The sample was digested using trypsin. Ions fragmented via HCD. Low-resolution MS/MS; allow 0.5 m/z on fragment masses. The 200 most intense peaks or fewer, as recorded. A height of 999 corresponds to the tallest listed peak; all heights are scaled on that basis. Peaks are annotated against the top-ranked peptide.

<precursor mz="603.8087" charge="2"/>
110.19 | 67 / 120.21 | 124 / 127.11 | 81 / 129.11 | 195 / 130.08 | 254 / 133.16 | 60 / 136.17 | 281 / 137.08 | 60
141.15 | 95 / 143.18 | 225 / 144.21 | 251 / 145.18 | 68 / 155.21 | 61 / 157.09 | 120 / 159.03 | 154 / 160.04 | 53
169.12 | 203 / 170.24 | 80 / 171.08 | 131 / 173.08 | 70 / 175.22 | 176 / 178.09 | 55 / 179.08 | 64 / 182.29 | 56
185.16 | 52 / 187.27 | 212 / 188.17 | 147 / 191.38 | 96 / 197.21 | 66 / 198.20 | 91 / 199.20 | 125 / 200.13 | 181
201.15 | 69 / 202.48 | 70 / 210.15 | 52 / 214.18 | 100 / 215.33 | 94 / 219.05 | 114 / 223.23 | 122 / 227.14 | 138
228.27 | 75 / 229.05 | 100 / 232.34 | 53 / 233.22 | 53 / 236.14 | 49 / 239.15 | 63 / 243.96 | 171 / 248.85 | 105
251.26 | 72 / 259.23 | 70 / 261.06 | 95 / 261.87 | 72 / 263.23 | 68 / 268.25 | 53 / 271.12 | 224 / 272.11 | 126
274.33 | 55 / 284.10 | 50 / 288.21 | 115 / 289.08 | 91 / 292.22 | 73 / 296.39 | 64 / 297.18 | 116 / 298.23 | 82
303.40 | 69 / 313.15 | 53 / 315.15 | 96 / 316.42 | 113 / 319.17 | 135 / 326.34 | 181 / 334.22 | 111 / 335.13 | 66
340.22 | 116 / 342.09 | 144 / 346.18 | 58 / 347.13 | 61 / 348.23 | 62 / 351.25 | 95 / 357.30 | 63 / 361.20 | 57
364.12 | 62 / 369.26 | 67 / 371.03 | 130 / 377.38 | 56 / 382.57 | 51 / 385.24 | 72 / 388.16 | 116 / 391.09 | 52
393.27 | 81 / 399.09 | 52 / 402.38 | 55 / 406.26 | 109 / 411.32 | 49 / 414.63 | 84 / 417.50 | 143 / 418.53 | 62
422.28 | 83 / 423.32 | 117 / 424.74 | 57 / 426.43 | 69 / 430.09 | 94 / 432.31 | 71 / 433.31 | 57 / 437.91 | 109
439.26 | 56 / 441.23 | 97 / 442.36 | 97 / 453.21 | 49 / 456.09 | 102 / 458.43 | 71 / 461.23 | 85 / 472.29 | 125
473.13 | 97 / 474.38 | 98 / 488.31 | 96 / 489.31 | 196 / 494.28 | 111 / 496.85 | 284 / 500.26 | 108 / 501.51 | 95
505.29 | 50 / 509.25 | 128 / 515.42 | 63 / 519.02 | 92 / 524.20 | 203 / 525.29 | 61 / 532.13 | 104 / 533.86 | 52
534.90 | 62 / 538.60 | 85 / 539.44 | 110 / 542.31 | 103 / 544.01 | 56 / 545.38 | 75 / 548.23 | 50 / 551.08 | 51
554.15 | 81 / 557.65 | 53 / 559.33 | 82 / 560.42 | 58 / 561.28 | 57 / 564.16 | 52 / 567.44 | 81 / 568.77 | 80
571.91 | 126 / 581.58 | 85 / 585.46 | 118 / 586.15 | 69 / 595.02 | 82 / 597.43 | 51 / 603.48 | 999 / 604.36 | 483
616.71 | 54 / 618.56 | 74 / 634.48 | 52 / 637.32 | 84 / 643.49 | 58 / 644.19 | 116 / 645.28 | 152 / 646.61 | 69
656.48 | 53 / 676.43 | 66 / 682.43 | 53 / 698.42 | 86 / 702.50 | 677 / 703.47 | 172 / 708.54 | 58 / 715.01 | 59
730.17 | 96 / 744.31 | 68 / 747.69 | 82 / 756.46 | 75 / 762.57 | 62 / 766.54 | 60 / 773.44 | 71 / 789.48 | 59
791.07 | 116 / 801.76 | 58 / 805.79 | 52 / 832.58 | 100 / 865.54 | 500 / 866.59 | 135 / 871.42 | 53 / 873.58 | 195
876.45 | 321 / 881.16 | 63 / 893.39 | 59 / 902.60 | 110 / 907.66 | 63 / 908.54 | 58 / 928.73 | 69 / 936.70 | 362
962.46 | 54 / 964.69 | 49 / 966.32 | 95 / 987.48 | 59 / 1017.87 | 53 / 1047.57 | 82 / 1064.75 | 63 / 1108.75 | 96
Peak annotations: 136.17 Y immonium, 143.18 b2+, 175.22 y1+, 271.12 b3+, 488.31 b5-NH3+, 505.29 b5+, 595.02 precursor-H2O++, 702.50 y6+, 703.47 y6+ M+1, 773.44 b8-NH3+, 865.54 y7+, 866.59 y7+ M+1, 936.70 y8+
Best candidate: AAQAYGLDLER [firm]
Mods: none; Molecular formula: C52H83N15O18; Calculated mass: 1205.6041 Da; Matched intensity: 14%; Backbone bonds with an ion: 5 of 10; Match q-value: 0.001; Observed mass: 1205.603 Da; Order taken from the database: G6-E10